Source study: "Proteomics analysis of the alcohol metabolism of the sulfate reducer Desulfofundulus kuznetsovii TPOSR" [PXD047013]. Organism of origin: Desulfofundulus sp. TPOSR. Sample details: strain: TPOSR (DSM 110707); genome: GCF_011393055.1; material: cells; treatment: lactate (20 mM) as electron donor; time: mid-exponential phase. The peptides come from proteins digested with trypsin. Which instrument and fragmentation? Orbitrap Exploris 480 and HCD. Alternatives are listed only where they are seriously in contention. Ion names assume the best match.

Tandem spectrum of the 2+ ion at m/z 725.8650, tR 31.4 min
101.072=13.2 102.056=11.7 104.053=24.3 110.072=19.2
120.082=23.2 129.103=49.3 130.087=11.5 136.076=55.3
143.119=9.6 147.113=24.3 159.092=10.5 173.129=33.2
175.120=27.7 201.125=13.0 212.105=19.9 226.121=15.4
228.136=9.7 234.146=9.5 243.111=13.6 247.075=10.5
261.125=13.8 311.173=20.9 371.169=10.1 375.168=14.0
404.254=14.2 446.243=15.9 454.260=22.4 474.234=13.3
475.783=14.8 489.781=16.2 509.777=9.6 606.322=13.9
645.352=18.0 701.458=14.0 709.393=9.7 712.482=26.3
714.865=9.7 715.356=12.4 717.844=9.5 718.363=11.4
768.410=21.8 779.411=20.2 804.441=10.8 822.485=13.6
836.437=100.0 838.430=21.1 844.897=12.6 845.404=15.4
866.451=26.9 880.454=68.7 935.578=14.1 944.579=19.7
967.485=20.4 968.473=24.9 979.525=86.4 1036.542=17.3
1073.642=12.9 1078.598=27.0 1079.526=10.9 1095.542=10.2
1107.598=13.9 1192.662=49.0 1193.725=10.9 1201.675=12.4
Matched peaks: {"836.437": "y8", "129.103": "y1-H2O", "104.053": "immonium M", "147.113": "y1", "120.082": "immonium F", "967.485": "y9", "404.254": "y4", "101.072": "immonium Q", "130.087": "y1-NH3", "1095.542": "y10", "228.136": "b3", "143.119": "a2", "234.146": "y2"}
Likeliest peptide: IGGGAQMPGFMGISK
Probability correct: 0.99
Chemical formula: C63H103N17O18S2
Bonds covered: 7 of 14
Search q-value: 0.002
Measured neutral mass: 1449.715 Da
Cleavage: one end was not made by the enzyme
Order not fixed by the main ion series: I1-G3, G4-A5, P8-M11, G12-I13